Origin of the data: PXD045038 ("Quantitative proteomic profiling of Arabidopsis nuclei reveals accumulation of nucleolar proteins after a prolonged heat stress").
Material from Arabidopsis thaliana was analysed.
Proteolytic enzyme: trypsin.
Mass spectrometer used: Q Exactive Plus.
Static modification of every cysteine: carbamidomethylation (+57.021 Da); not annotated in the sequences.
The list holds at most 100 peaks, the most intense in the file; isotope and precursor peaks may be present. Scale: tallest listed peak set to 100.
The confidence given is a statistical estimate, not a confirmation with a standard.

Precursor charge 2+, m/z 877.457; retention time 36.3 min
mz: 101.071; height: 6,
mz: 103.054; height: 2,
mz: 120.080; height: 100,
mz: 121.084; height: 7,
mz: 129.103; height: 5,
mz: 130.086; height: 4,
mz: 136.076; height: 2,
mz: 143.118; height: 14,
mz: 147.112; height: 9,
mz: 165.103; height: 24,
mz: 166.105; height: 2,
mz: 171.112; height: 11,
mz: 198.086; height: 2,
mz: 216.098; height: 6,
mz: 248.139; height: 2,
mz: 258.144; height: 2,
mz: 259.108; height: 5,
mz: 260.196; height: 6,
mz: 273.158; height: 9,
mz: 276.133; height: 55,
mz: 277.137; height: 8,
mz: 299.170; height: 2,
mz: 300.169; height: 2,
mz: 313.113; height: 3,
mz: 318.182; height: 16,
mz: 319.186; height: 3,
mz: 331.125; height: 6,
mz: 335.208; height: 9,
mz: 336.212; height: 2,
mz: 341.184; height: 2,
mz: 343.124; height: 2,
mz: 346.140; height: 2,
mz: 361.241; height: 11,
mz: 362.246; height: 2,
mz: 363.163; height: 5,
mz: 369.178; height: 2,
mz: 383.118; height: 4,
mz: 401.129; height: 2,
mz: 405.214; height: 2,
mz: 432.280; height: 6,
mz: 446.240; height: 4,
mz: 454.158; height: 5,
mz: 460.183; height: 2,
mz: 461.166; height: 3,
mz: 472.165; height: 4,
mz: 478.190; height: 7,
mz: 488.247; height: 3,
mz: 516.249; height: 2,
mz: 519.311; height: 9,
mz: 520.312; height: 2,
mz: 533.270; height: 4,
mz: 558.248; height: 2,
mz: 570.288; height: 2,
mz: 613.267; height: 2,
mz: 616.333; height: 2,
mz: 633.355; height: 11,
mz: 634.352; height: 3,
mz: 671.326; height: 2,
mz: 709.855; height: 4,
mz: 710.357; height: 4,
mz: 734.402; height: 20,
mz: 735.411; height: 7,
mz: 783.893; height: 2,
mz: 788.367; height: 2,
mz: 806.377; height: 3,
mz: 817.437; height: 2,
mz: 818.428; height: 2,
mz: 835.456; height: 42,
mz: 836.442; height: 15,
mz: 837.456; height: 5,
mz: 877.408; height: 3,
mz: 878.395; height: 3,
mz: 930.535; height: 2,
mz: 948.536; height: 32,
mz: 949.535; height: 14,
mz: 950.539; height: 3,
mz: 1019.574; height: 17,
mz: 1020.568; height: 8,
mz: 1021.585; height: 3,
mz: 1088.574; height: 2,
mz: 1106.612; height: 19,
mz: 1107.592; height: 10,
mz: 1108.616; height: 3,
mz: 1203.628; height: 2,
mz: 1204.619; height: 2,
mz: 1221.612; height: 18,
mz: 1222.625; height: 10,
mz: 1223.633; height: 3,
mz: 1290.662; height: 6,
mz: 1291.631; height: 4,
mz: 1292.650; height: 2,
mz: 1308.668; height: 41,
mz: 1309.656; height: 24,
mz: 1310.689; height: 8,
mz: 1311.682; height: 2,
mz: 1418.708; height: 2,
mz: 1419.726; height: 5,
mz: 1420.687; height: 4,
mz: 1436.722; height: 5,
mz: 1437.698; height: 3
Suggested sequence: GLFQSDSALTTNSATLK - confident
Modifications: none
Elemental formula: C75H124N20O28
Calculated monoisotopic mass: 1752.8894 Da
Share of listed intensity explained: 75%
Order not fixed by the main ion series: G1-L2
Annotation:
  101.07 imm Q
  120.08 imm F
  121.08 imm F M+1
  129.10 y1-H2O
  130.09 y1-NH3
  143.12 a2
  147.11 y1
  171.11 b2
  198.09 int. QS-H2O
  216.10 int. QS
  248.14 int. FQ-CO
  260.20 y2
  276.13 int. FQ
  277.14 int. FQ M+1
  300.17 b3-H2O
  313.11 int. QSD-H2O
  318.18 b3
  319.19 b3 M+1
  331.13 int. QSD
  361.24 y3
  362.25 y3 M+1
  363.16 int. FQS
  432.28 y4
  446.24 b4
  478.19 int. FQSD
  516.25 b5-NH3
  519.31 y5
  520.31 y5 M+1
  533.27 b5
  616.33 y6-NH3
  633.36 y6
  709.86 y14-H2O(2+)
  710.36 y14-H2O(2+) M+1
  734.40 y7
  735.41 y7 M+1
  783.89 y15-NH3(2+)
  788.37 b8-H2O
  806.38 b8
  817.44 y8-H2O
  818.43 y8-NH3
  835.46 y8
  930.54 y9-H2O
  948.54 y9
  949.54 y9 M+1
  950.54 y9 M+2
  1019.57 y10
  1088.57 y11-H2O
  1106.61 y11
  1203.63 y12-H2O
  1221.61 y12
  1222.63 y12 M+1
  1223.63 y12 M+2
  1290.66 y13-H2O
  1291.63 y13-NH3
  1308.67 y13
  1418.71 y14-H2O
  1436.72 y14